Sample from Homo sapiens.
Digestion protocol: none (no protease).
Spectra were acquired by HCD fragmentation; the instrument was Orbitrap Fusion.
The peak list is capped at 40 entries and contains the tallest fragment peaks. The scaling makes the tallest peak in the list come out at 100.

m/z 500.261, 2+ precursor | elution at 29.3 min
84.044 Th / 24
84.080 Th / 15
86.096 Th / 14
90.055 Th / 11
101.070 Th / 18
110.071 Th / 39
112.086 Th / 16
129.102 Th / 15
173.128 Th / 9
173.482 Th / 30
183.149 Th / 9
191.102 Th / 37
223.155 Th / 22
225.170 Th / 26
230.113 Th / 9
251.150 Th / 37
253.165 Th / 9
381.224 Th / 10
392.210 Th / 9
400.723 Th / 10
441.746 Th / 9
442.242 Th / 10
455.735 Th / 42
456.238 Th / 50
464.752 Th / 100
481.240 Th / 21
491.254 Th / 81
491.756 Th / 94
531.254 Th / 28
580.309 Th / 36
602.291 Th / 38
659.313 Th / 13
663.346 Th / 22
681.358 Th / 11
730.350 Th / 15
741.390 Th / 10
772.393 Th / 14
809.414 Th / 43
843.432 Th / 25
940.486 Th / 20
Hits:
* HLTEVTQTA - 99%
Modifications: none
Monoisotopic mass: 998.5033 Da
Matched intensity: 53%
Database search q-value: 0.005
Order not fixed by the main ion series: H1-L2, T3-E4
Peak assignments: 84.044 = imm. E-H2O, 86.096 = imm. L/I, 90.055 = y1, 101.070 = imm. Q, 110.071 = imm. H, 191.102 = y2, 223.155 = a2, 251.150 = b2, 455.735 = b8++, 481.240 = b4, 491.254 = p-H2O++, 491.756 = p-H2O++ 13C, 580.309 = b5, 663.346 = b6-H2O, 681.358 = b6, 809.414 = b7